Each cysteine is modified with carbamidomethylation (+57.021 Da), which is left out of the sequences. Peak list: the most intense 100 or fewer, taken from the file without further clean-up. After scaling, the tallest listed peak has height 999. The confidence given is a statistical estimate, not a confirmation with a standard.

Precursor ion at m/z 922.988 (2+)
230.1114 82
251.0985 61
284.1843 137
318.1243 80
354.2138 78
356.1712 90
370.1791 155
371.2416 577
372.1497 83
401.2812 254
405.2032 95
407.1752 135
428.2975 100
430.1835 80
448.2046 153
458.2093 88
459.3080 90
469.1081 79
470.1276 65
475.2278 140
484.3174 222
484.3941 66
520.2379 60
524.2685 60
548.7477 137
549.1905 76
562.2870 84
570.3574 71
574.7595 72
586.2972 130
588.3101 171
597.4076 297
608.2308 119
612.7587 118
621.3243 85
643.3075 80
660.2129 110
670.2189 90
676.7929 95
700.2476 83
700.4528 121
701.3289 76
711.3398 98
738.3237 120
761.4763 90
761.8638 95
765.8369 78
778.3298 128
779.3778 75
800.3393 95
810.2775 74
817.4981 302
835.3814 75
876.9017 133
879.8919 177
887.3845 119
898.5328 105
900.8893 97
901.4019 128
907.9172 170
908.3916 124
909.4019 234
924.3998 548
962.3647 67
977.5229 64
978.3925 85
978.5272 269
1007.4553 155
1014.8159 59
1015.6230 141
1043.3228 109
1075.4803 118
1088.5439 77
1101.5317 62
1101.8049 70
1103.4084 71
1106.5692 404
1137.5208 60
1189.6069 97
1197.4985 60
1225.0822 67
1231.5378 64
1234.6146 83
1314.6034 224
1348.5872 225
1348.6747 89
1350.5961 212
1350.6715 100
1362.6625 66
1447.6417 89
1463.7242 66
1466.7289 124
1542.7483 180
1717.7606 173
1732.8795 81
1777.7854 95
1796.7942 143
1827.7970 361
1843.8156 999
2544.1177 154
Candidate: IIGVNNQECGYILPVR (99%)
Calculated mass: 1843.9615 Da
Explained intensity: 17%
Protein: Carboxylesterase 5A (Ces5a, Q6AW46)
Species: Mus musculus
Peptide ends: one end was not made by the enzyme
Residues the ladder does not order: I1-N5, G10-Y11, P14-R16
Peak annotations: y3-NH3 = 354.2138, y3 = 371.2416, y4 = 484.3174, y5 = 597.4076, y7 = 817.4981, y8 = 977.5229, y9-H2O = 1088.5439, y9 = 1106.5692, b11-NH3 = 1231.5378, y10 = 1234.6146, y11 = 1348.6747

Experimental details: Source organism: Mus musculus. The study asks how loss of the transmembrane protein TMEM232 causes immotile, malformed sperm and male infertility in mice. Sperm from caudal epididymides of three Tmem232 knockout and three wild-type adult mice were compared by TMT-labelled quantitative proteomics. Sample details: material: sperm from caudal epididymis; time: 8 weeks old; multiplexed genotypes: Tmem232 knockout and wild type. Digestion enzyme: trypsin. MS instrument: timsTOF Pro. Where isotope peaks gave a fragment's charge, it was converted to its singly charged m/z.